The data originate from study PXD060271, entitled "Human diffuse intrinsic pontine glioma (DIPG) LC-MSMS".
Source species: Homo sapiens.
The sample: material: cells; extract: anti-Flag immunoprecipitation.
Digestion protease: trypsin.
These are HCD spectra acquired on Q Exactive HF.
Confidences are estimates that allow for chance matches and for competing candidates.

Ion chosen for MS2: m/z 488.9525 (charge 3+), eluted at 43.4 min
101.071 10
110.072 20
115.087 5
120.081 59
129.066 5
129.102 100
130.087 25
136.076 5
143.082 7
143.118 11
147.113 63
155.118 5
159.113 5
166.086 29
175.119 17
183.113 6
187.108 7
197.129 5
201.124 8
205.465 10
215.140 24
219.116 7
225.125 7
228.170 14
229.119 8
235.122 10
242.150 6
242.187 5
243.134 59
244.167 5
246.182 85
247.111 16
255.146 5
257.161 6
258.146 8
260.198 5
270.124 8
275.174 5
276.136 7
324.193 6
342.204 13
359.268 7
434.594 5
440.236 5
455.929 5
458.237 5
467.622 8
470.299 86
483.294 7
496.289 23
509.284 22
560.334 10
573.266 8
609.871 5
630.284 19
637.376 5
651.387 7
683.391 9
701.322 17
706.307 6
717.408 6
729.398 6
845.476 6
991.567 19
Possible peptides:
1) VM[+15.9949]VKPGSIKPHQK: high, 99%
Modified residues: oxidation on M2
Formula: C65H113N19O17S
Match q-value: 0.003
Protein match: Elongation factor Tu, mitochondrial (TUFM, P49411)
Termini: one end was not made by the enzyme
Assigned peaks:
101.071 10 imm(Q)
110.072 20 imm(H)
115.087 5 unassigned
120.081 59 unassigned
129.066 5 unassigned
129.102 100 y1-H2O
130.087 25 y1-NH3
136.076 5 unassigned
143.082 7 unassigned
143.118 11 unassigned
147.113 63 y1
155.118 5 unassigned
159.113 5 unassigned
166.086 29 unassigned
175.119 17 unassigned
183.113 6 b2-CH4SO
187.108 7 unassigned
197.129 5 unassigned
201.124 8 unassigned
205.465 10 unassigned
215.140 24 unassigned
219.116 7 a2
225.125 7 unassigned
228.170 14 unassigned
229.119 8 unassigned
235.122 10 unassigned
242.150 6 unassigned
242.187 5 unassigned
243.134 59 unassigned
244.167 5 unassigned
246.182 85 unassigned
247.111 16 b2
255.146 5 y4 2+
257.161 6 y2-H2O
258.146 8 y2-NH3
260.198 5 unassigned
270.124 8 unassigned
275.174 5 y2
276.136 7 unassigned
324.193 6 unassigned
342.204 13 unassigned
359.268 7 unassigned
434.594 5 unassigned
440.236 5 unassigned
455.929 5 y12 3+
458.237 5 unassigned
467.622 8 prec-CH4SO 3+
470.299 86 unassigned
483.294 7 int(PGSIK)
496.289 23 y9 2+
509.284 22 y4
560.334 10 y10 2+
573.266 8 unassigned
609.871 5 y11 2+
630.284 19 unassigned
637.376 5 y5
651.387 7 y12-CH4SO 2+
683.391 9 y12 2+
701.322 17 unassigned
706.307 6 unassigned
717.408 6 unassigned
729.398 6 unassigned
845.476 6 unassigned
991.567 19 y9